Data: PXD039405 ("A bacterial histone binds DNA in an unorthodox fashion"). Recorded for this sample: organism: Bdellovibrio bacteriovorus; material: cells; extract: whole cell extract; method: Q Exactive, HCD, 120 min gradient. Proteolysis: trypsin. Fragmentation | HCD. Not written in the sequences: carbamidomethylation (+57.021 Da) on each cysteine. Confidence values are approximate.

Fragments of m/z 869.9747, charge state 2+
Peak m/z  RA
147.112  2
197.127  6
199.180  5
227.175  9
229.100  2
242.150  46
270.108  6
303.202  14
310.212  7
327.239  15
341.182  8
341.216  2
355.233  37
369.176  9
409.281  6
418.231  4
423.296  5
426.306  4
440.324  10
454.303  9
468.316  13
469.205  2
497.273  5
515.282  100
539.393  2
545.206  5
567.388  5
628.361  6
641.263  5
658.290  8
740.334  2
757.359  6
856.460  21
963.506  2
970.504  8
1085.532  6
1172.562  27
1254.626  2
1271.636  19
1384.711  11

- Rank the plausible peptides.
  GALLLVSDNPMIPDGVK
Posterior probability: 99%

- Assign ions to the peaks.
  - y5, 515.282
- b3, 242.150
- b4, 355.233
- y11, 1172.562
- y8, 856.460
- y12, 1271.636
- a4, 327.239
- y3, 303.202
- b5, 468.316
- y13, 1384.711
- a5, 440.324
- internal-PDGV, 369.176
- internal-LL, 227.175
- y9, 970.504
- y6, 628.361
- y10, 1085.532
- internal-PDG, 270.108
- b6, 567.388
- internal-LL-CO, 199.180
- y5-H2O, 497.273
- y4, 418.231
- a6, 539.393
- internal-PM, 229.100
- y1, 147.112
- b10-NH3, 963.506